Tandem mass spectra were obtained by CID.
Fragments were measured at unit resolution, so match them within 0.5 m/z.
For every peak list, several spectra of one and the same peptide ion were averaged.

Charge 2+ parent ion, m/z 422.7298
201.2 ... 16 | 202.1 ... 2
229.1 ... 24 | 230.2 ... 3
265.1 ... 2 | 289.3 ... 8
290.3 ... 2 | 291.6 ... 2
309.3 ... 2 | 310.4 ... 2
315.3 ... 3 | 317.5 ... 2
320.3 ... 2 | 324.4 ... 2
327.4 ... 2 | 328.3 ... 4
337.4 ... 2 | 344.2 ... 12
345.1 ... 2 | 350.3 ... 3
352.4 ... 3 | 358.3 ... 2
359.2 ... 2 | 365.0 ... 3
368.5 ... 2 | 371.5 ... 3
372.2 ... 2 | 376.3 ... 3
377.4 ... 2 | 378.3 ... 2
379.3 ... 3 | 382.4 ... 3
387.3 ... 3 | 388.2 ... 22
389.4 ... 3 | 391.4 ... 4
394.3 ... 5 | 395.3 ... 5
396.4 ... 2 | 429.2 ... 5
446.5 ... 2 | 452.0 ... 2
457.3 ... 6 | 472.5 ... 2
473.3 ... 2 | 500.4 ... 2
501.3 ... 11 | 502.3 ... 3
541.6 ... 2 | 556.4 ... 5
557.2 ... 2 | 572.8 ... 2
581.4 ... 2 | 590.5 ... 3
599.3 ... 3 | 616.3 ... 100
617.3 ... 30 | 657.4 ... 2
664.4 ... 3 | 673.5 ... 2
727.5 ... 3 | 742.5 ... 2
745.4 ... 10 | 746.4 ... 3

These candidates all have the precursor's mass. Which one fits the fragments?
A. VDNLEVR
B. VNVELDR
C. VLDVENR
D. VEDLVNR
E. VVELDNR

D
Matched b and y ions per candidate: 2 for A, 2 for B, 4 for C, 9 for D and 4 for E.

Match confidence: 99%
Peak labels: a2 201.2; b2 229.1; y2 289.3; b3 344.2; y3 388.2; y3 isotope 389.4; a4 429.2; b4 457.3; y4 501.3; y4 isotope 502.3; b5 556.4; y5-NH3 599.3; y5 616.3; y5 isotope 617.3; y6 745.4; y6 isotope 746.4